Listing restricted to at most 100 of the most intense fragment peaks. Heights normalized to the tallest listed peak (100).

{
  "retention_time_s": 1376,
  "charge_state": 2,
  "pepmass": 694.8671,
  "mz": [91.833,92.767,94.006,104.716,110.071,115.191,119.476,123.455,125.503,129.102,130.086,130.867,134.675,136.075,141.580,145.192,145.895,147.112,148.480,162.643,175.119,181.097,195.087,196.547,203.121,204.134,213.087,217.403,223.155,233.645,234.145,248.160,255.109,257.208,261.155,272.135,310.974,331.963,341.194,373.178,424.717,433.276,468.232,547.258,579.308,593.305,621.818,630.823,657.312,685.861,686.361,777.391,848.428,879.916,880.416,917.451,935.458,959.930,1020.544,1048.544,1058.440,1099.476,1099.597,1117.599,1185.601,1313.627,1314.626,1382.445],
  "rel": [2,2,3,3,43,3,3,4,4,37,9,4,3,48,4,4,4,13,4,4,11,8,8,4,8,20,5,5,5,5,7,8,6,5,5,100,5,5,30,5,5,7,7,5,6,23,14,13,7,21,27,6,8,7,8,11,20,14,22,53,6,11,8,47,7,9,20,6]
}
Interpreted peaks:
y1+ +K: 147.112
y2+ +G: 204.134
y3+ +H: 341.194
y10+: 1117.599
b2+ +RN(deam): 272.135
b6+: 777.391
b7+ +A: 848.428
b7++: 424.717
b8+ +S: 935.458
b8++: 468.232
b9+ +L: 1048.544
b10+ +H: 1185.601
b10++: 593.305
b11++ +G: 621.818
y1-H2O+: 129.102
y1-NH3+: 130.086
y10-H2O+: 1099.597
b2-NH3+: 255.109
b8-H2O+: 917.451
a9+: 1020.544
precursor-H2O++: 685.861
precursor-NH3++: 686.361
int(HG): 195.087
immonium H: 110.071
immonium Y: 136.075
Best hit: RN(deam)TLQYASLHGK
Reliability: 99%
Chemical formula: C60H97N19O19; Calculated monoisotopic mass: 1387.7208 Da; Mass error: -0.8 ppm; Explained intensity: 69%; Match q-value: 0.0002; Measured neutral mass: 1387.720 Da; Residues whose order the peaks leave open: R1-N2, T3-Y6

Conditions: In terms of species, the sample is from Prevotella intermedia ATCC 25611 = DSM 20706. Sample details: strain: ATCC 25611. Enzymatic digestion was performed using trypsin. Instrument | Orbitrap Fusion Lumos.